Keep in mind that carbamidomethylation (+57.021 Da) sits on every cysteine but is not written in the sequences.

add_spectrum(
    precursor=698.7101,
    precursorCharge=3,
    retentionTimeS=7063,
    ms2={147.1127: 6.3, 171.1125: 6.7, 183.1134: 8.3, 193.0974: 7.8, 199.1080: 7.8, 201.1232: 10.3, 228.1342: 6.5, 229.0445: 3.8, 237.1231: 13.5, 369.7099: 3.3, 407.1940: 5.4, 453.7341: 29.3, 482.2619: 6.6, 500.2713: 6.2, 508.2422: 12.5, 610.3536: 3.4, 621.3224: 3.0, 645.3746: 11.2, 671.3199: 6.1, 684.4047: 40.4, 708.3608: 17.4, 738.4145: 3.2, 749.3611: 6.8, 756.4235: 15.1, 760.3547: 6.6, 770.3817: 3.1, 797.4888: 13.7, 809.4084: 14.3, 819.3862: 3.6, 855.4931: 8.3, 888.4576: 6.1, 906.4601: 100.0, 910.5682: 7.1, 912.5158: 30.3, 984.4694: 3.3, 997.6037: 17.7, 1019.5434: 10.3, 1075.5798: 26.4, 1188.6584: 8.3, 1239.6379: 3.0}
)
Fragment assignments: {"y1 +K": 147.1127, "y3 +ME": 407.1940, "y4 +T": 508.2422, "y5 +L": 621.3224, "y6 +S": 708.3608, "y7 +T": 809.4084, "y8 +P": 906.4601, "y8++": 453.7341, "y9 +L": 1019.5434, "y11 +GY": 1239.6379, "b7": 756.4235, "b8 +V": 855.4931, "b9 +G": 912.5158, "b10 +Y": 1075.5798, "b11 +L": 1188.6584, "y8-H2O": 888.4576, "b4-NH3++": 199.1080, "b6-H2O": 610.3536, "b7-H2O": 738.4145, "b7-H2O++": 369.7099, "int(LG)": 171.1125, "int(QV)": 228.1342, "int(PTSLT)": 500.2713}
Candidate: KLGDLTQVGYLPTSLTMEK (very high, 99%)
Calculated monoisotopic mass: 2093.1078 Da
Bonds covered: 11 of 18
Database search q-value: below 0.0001
Observed mass: 2093.108 Da
Stretches of unproven order: K1-Q7, M17-E18
Further peaks fit a co-eluting peptide: VTAQSIIPGILER [z=2] - b2 201.1232, y6 684.4047, y7 797.4888, y8 910.5682, y9 997.6037

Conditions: Source organism: Caenorhabditis elegans. Sample details: material: whole animals, neuronal proteins labelled by TurboID; genotype: pan-neuronal pkc-1(A160E) gain of function; pan-neuronal TurboID; time: young adult; extract: streptavidin-enriched proteins, total peptides. Protein cleavage by trypsin. MS2 spectra: HCD, acquired on Q Exactive HF.